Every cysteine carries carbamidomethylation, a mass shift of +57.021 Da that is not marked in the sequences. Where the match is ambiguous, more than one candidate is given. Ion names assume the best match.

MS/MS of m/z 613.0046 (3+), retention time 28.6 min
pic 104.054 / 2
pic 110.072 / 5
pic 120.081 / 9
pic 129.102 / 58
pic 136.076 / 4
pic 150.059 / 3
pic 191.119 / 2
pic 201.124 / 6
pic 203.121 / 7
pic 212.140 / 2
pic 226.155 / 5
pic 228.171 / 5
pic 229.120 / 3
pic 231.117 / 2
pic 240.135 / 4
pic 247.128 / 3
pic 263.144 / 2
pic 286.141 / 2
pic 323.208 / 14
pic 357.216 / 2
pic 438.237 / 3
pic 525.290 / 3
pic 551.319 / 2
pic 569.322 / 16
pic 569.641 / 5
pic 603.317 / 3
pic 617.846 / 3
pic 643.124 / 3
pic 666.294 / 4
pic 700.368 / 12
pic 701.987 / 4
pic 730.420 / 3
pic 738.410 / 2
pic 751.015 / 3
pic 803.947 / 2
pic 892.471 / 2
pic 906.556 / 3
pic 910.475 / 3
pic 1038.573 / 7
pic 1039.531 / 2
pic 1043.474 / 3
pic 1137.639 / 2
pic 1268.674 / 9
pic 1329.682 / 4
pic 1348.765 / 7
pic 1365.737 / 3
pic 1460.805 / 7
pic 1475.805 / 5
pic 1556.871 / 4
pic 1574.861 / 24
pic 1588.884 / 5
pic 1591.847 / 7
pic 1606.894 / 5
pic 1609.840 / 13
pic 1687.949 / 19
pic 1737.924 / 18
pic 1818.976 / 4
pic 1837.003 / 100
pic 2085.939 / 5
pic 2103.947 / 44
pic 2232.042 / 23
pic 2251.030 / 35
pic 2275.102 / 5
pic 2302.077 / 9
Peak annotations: 104.054 [imm. M], 150.059 [y1], 228.171 [b2], 263.144 [y2], 323.208 [internal PPK], 357.216 [b3], 438.237 [internal PPKD], 525.290 [b11-NH3^2], 551.319 [internal PPKDL], 569.322 [b12^2], 603.317 [y5], 617.846 [b13^2], 700.368 [y6], 730.420 [b15^2], 1039.531 [y11], 1137.639 [b12], 1556.871 [b16-H2O], 1574.861 [b16], 1591.847 [y16-H2O], 1609.840 [y16], 1687.949 [b17], 1737.924 [y17], 1837.003 [p]
Best hit: VKEQKGKGPGGAPPKDLM - very strong, 99%
Molecular formula: C80H137N23O24S | Calculated mass: 1835.9928 Da | Precursor error: -0.4 ppm | Intensity explained: 45% | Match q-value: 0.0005 | Organism: Mus musculus | Measured neutral mass: 1835.992 Da

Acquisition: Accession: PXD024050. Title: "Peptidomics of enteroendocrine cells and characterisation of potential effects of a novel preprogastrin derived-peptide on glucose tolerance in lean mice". The sample material stems from Mus musculus. Data were acquired on peptides that had not been treated with a protease. Spectra were acquired on Q Exactive.